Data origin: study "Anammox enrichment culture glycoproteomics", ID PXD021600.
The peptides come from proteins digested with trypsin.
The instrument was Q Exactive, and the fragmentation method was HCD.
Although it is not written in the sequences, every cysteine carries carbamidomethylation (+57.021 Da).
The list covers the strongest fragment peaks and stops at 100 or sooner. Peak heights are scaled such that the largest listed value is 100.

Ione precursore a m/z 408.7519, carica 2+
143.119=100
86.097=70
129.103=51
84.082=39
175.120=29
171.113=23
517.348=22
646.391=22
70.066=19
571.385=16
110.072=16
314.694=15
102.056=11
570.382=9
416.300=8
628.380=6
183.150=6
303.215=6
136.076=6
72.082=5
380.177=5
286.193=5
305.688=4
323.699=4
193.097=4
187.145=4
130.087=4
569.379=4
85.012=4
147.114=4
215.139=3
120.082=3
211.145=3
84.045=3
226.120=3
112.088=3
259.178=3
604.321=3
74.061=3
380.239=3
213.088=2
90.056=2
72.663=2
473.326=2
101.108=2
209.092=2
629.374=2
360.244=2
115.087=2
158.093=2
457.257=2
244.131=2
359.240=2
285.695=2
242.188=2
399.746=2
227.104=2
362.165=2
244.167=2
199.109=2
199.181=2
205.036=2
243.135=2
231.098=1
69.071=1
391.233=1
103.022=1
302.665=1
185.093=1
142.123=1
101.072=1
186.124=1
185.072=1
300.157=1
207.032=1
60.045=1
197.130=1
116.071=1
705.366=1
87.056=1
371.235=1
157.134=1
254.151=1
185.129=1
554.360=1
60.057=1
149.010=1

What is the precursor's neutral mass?
With 1.00728 as the proton mass, (m/z − 1.00728) × 2 = 815.489 Da.

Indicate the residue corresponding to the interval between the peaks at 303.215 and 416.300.
Observed 113.085, residue mass 113.084, matched to leucine or isoleucine (L/I).

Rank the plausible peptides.
GLETLKR [very strong]

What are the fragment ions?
{"74.061": "immonium T", "84.045": "immonium E-H2O", "84.082": "immonium K-NH3", "86.097": "immonium L/I", "101.108": "immonium K", "102.056": "immonium E", "112.088": "immonium R-NH3", "143.119": "a(2)", "158.093": "y(1)-NH3", "171.113": "b(2)", "175.120": "y(1)", "187.145": "internal TL-CO", "197.130": "internal TL-H2O", "213.088": "internal ET-H2O", "215.139": "internal TL", "231.098": "internal ET", "242.188": "internal LK", "243.135": "internal LE", "259.178": "y(4)^2", "300.157": "b(3)", "303.215": "y(2)", "314.694": "y(5)-H2O^2", "323.699": "y(5)^2", "371.235": "y(6)-H2O^2", "380.239": "y(6)^2", "399.746": "precursor-H2O^2", "416.300": "y(3)", "517.348": "y(4)", "628.380": "y(5)-H2O", "646.391": "y(5)"}

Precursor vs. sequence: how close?
Calculated m/z 408.7505 implies an error of +3.4 ppm.